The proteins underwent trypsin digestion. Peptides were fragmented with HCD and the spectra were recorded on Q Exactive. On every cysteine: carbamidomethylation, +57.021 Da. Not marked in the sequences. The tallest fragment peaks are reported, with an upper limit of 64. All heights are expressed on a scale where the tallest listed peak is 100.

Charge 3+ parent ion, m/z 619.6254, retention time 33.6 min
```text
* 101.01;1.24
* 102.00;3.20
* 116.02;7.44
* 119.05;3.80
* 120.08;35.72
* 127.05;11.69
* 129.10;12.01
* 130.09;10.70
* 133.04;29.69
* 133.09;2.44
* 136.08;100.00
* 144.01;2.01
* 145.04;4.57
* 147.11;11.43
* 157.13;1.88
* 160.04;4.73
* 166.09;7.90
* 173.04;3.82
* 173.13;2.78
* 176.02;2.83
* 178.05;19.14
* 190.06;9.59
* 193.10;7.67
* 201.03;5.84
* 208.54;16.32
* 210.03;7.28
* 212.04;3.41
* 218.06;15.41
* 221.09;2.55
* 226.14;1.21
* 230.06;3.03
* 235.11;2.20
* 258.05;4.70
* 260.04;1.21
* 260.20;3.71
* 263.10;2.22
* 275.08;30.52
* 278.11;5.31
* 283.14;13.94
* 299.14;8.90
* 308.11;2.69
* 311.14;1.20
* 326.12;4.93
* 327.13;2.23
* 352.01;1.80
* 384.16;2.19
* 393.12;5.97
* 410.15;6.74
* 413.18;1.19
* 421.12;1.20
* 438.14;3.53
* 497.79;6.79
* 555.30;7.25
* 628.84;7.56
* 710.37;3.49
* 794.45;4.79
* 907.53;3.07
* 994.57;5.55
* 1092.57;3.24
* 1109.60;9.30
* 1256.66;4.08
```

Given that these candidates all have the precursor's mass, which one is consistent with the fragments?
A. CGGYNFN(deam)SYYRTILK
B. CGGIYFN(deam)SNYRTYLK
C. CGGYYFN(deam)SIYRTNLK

CGGYYFN(deam)SIYRTNLK, listed as C. Number of matched b and y ions: 6 for A, 4 for B and 14 for C.

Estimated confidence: 99%
Explained peaks:
  120.08 imm(F)
  129.10 y1-H2O+
  130.09 y1-NH3+
  133.04 a1+
  136.08 imm(Y)
  147.11 y1+
  190.06 a2+
  193.10 internal-GY-CO
  218.06 b2+
  221.09 internal-GY
  235.11 internal-FN(deam)-CO
  260.20 y2+
  263.10 internal-FN(deam)
  275.08 b3+
  278.11 internal-GGY
  283.14 internal-YF-CO
  299.14 internal-YY-CO
  311.14 internal-YF
  327.13 internal-YY
  384.16 internal-GYY
  410.15 a4+
  438.14 b4+
  497.79 y8++
  555.30 y9++
  628.84 y10++
  710.37 y11++
  794.45 y6+
  907.53 y7+
  994.57 y8+
  1092.57 y9-NH3+
  1109.60 y9+
  1256.66 y10+